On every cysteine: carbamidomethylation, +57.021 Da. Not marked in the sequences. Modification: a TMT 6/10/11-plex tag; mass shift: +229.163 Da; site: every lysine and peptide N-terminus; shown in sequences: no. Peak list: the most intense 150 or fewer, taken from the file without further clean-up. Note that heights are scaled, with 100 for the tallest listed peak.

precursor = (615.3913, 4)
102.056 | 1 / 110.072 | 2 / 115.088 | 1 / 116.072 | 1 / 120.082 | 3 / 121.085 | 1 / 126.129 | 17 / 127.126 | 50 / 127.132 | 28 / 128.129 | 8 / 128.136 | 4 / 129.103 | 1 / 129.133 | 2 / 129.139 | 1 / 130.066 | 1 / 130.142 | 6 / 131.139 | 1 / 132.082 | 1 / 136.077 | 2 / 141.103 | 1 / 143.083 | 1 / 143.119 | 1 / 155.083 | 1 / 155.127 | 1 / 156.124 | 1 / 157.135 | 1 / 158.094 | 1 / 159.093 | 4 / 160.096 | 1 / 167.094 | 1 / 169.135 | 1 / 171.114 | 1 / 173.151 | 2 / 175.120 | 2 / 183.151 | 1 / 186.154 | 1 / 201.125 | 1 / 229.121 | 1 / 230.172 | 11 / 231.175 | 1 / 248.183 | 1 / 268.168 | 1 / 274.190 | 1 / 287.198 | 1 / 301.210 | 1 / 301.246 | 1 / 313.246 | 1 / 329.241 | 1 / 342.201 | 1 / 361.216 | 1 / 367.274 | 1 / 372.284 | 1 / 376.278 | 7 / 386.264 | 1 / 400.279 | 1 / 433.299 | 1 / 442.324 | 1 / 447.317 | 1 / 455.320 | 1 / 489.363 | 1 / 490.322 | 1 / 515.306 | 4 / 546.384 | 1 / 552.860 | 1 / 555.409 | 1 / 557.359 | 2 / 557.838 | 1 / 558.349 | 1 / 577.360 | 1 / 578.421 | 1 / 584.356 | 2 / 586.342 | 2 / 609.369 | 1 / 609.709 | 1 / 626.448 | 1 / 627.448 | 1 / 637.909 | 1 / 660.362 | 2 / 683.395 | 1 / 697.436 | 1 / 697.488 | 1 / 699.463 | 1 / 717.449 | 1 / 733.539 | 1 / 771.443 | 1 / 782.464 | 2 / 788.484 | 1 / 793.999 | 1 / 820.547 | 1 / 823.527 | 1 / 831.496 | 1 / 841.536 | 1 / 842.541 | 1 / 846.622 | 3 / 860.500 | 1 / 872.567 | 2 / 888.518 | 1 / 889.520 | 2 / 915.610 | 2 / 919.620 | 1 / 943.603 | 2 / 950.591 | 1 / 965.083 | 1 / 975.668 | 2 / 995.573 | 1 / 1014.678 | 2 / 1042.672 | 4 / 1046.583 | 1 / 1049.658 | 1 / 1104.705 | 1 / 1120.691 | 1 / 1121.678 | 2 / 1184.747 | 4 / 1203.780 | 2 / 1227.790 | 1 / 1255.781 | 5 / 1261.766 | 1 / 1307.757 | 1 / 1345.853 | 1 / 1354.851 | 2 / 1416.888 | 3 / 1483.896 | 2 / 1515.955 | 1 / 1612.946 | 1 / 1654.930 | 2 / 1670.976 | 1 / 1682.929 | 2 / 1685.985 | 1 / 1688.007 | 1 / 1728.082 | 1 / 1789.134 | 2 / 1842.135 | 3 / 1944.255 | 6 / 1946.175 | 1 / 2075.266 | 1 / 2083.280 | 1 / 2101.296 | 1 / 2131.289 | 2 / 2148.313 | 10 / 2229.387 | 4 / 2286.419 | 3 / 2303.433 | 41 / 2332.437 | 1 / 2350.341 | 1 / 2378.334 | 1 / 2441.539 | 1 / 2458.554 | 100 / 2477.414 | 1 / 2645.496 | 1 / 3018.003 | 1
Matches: {"GIDKAVAAAVEELKK": "99%"}
Mods: only the fixed ones
Chemical formula: C100[13C]16H200N22[15N]4O30
Theoretical neutral mass: 2457.5342 Da
Mass error: +0.8 ppm
Matched intensity: 65%
Backbone bonds with an ion: 13 of 14
Source protein: Chaperonin GroEL (groEL, Q0KDR7)
Residues whose order the peaks leave open: G1-I2
Assignments:
- y1, 376.28
- y2, 733.54
- y2^2, 367.27
- y3, 846.62
- y4, 975.67
- y5, 1104.71
- y5^2, 552.86
- y6, 1203.78
- y7^2, 637.91
- y8, 1345.85
- y9, 1416.89
- y10, 1515.96
- y11^2, 794.00
- y12, 1944.26
- b2, 400.28
- b3, 515.31
- b4, 872.57
- b5, 943.60
- b6, 1042.67
- b7^2, 557.36
- b8, 1184.75
- b9, 1255.78
- b10, 1354.85
- b11, 1483.90
- b12, 1612.95
- b14, 2083.28
- a2, 372.28
- a5, 915.61
- a6, 1014.68
- a9, 1227.79
- precursor, 2458.55
- imm(E), 102.06
- intact tag, 230.17
- reporter ion, 126.13
- reporter ion, 127.13
- reporter ion, 127.13
- reporter ion, 128.13
- reporter ion, 128.14
- reporter ion, 129.13
- reporter ion, 129.14
- reporter ion, 130.14
- reporter ion, 131.14
- intact tag M+1, 231.18

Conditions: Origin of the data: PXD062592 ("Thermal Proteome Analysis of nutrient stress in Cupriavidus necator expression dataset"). The sample originates from Cupriavidus necator H16. Experimental condition: strain: H16; material: cells. Cleaved with trypsin. Acquisition instrument: Q Exactive. Where isotope peaks gave a fragment's charge, it was converted to its singly charged m/z.